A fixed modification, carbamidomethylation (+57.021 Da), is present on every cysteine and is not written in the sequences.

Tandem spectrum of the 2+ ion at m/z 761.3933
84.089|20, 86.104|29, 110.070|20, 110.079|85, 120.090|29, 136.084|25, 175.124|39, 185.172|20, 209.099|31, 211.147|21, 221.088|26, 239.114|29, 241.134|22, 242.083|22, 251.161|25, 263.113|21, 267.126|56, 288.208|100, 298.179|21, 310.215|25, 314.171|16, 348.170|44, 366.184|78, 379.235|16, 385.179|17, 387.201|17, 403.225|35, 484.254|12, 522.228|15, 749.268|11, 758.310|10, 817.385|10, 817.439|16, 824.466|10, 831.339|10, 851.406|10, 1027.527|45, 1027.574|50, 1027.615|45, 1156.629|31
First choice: DLHEPLVSIDDLR (prob. 99%)
Chemical formula: C66H108N18O23 | Mass error: -7.5 ppm | Measured neutral mass: 1520.772 Da
Assignments:
y(2) 288.208
b(3) 366.184
y(9) 1027.574
b(3)-18 348.170
y(1) 175.124
y(3) 403.225
y(10) 1156.629
PLV internal 310.215
imm(H) 110.070
y(7) 817.439

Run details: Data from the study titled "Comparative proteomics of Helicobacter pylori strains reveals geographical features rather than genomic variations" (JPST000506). The sample: organism: Helicobacter pylori. Protease used: trypsin.